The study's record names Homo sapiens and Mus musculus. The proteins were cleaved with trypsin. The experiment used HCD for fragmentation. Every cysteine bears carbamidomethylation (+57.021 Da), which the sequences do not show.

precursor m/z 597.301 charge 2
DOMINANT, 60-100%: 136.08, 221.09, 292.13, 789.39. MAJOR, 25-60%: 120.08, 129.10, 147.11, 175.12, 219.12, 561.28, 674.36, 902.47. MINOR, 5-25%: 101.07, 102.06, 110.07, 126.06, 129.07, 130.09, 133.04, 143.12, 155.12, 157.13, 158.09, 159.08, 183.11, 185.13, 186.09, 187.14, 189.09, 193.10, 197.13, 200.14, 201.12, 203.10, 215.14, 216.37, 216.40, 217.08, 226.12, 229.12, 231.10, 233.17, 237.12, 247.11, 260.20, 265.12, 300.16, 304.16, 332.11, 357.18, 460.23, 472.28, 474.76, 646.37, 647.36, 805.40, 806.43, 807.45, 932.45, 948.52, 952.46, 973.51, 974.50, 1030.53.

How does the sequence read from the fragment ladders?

For precursor m/z 597.301 and charge 2+: neutral mass 1192.587 Da.

y series, C-terminal end first, starting from the mass of water plus a proton (19.018):
y1 175.12: +156.10 = R
y 460.23: +285.11 = a stretch of undetermined residues
y 561.28: +101.05 = T
y 674.36: +113.08 = L/I
y 789.39: +115.03 = D
y 902.47: +113.08 = L/I
y 973.51: +71.04 = A
y 1030.53: +57.02 = G
Beyond the last y ion, up to the whole peptide (MH+): 163.06 = Y

From a start of one proton (1.007), the b ions read from the N-terminal end:
b2 221.09: +220.08 = a gap consistent with G + Y
b3 292.13: +71.04 = A

Combined: YGALDLT(285.11 Da)R. These steps give only the mass of each gap. L is written for L/I.

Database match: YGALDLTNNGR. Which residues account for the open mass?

The gap of 285.11 is NNG, calculated 285.107.
The peptide's calculated mass is 1192.584 Da.

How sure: 99%
What each peak is: int. GA-CO (101.07), int. GA (129.07), immonium Y (136.08), int. AL-CO (157.13), y1-NH3 (158.09), y1 (175.12), int. AL (185.13), int. LT-CO (187.14), a2 (193.10), int. LT-H2O (197.13), int. LD-CO (201.12), int. LT (215.14), b2 (221.09), int. LD (229.12), b3 (292.13), int. ALD (300.16), int. GALD (357.18), y4 (460.23), y5 (561.28), y6 (674.36), y7 (789.39), y8 (902.47), y9 (973.51), y10 (1030.53)